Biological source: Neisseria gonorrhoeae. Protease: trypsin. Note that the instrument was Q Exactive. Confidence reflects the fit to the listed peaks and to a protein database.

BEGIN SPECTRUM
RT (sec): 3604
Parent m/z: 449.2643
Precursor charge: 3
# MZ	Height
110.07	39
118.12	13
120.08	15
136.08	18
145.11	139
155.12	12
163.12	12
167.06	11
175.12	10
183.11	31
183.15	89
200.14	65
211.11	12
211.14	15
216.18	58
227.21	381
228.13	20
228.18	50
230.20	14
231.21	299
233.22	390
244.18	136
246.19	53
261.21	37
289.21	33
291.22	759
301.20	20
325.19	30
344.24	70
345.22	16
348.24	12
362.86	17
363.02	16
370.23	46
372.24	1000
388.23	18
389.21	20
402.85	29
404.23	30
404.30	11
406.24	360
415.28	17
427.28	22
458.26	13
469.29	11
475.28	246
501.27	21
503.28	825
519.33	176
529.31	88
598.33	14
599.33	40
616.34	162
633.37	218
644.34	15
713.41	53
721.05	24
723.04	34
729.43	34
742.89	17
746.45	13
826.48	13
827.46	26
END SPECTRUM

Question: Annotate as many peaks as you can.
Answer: 291.22 is y1; 406.24 is y2; 519.33 is y3; 633.37 is y4; 746.45 is y5; 244.18 is b1; 372.24 is b2; 503.28 is b3; 713.41 is b5; 827.46 is b6; 388.23 is y2-H2O; 389.21 is y2-NH3; 616.34 is y4-NH3; 729.43 is y5-NH3; 826.48 is y6-NH3; 216.18 is a1; 344.24 is a2; 475.28 is a3; 183.15 is int(PI-CO); 200.14 is int(IN-CO); 211.14 is int(PI); 228.13 is int(IN); 325.19 is int(PIN); 145.11 is tag ion

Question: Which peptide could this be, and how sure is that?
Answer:
1) [+144.1021]-VQMPINLDK[+144.1021], firm

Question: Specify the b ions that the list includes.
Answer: b1, b2, b3, b5 and b6.

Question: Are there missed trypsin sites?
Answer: None.

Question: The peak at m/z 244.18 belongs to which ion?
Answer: The signal at m/z 244.18 is annotated b1: the first residue (V), charge 1+.